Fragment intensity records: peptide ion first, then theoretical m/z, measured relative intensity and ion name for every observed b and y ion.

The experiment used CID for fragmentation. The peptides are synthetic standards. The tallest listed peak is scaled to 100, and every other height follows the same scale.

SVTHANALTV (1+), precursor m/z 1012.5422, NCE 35
(332.218 1%) [y3];(425.214 5%) [b4];(496.251 14%) [b5];(517.298 1%) [y5];(588.335 1%) [y6];(610.294 14%) [b6];(681.331 53%) [b7];(725.394 11%) [y7]
(794.416 100%) [b8];(826.442 16%) [y8];(895.463 54%) [b9];(925.510 1%) [y9]

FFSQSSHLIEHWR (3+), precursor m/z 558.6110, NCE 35
(175.119 1%) [y1];(181.103 1%) [y2^2];(249.632 1%) [y3^2];(295.144 7%) [b2];(314.154 1%) [y4^2];(361.198 1%) [y2];(370.696 1%) [y5^2];(382.176 1%) [b3]
(411.182 1%) [b7^2];(427.238 1%) [y6^2];(467.725 1%) [b8^2];(498.257 2%) [y3];(510.235 3%) [b4];(524.267 1%) [b9^2];(539.283 3%) [y8^2];(582.799 6%) [y9^2]
(597.267 1%) [b5];(627.300 3%) [y4];(646.828 4%) [y10^2];(657.317 1%) [b11^2];(684.299 1%) [b6];(690.344 100%) [y11^2];(740.384 2%) [y5];(750.357 2%) [b12^2]
(763.879 12%) [y12^2];(821.358 1%) [b7];(853.468 1%) [y6];(934.442 1%) [b8];(990.527 1%) [y7];(1077.559 1%) [y8];(1164.591 1%) [y9];(1176.568 1%) [b10]

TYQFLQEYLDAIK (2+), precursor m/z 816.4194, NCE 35
(260.197 4%) [y2];(265.118 6%) [b2];(331.234 11%) [y3];(393.177 15%) [b3];(426.229 1%) [y7^2];(446.261 37%) [y4];(490.258 3%) [y8^2];(540.245 20%) [b4]
(546.800 2%) [y9^2];(559.345 24%) [y5];(620.335 1%) [y10^2];(653.329 31%) [b5];(684.364 93%) [y11^2];(722.408 42%) [y6];(765.896 4%) [y12^2];(781.388 17%) [b6]
(851.451 59%) [y7];(910.430 17%) [b7];(979.509 100%) [y8];(1073.494 14%) [b8];(1092.594 60%) [y9];(1186.578 25%) [b9];(1239.662 72%) [y10];(1301.605 11%) [b10]
(1367.721 20%) [y11];(1372.642 13%) [b11];(1485.726 39%) [b12];(1530.784 1%) [y12]